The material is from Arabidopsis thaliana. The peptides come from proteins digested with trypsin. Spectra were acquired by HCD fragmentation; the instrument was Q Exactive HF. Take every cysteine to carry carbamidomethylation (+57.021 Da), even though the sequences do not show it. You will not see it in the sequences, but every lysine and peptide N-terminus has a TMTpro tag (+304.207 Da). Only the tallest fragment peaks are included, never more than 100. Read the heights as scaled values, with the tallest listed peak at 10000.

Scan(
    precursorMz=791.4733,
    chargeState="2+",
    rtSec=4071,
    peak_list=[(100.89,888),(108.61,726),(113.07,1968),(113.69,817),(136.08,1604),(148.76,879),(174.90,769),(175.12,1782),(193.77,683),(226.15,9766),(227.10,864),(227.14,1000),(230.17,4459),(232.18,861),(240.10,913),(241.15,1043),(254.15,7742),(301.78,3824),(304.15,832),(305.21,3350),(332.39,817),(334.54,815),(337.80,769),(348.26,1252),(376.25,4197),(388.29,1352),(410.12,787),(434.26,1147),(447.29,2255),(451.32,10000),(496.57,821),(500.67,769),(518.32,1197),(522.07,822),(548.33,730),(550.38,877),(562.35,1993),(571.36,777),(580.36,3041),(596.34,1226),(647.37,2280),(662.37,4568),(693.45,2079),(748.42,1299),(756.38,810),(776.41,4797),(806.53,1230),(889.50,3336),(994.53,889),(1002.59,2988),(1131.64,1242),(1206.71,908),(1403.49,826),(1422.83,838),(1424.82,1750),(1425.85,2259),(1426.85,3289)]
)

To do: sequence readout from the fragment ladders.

Precursor at m/z 791.4733 and 2+, hence neutral mass 1580.932 Da.

The y ladder begins at 19.018 (water plus a proton) and is read from the C-terminus:
y1 451.32: +432.30 = K(+304.21)
y2 580.36: +129.04 = E
y3 693.45: +113.09 = L/I
y4 806.53: +113.08 = L/I
y ion 1206.71: +400.18 = an unread stretch
Last y ion to whole peptide (MH+): 375.23 = A with the terminal +304.21

Series: b; read from: N-terminus; start: a proton (1.007):
b1 376.25: +375.24 = A with the terminal +304.21
b2 447.29: +71.04 = A
b3 518.32: +71.03 = A
b4 647.37: +129.05 = E
b5 776.41: +129.04 = E
b6 889.50: +113.09 = L/I
b7 1002.59: +113.09 = L/I
b8 1131.64: +129.05 = E
Subtract the last b ion from the whole peptide (MH+, less water): 432.29 = K(+304.21)

The peptide AAAEELLEK is the match, with a theoretical mass of 1580.927 Da. Telling L from I takes more than these masses.

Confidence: almost certain, 99%
Peak identities: 305.21 [intact tag]; 348.26 [a1]; 376.25 [b1]; 447.29 [b2]; 451.32 [y1]; 518.32 [b3]; 562.35 [y2-H2O]; 580.36 [y2]; 647.37 [b4]; 693.45 [y3]; 748.42 [a5]; 776.41 [b5]; 806.53 [y4]; 889.50 [b6]; 1002.59 [b7]; 1131.64 [b8]; 1206.71 [y8]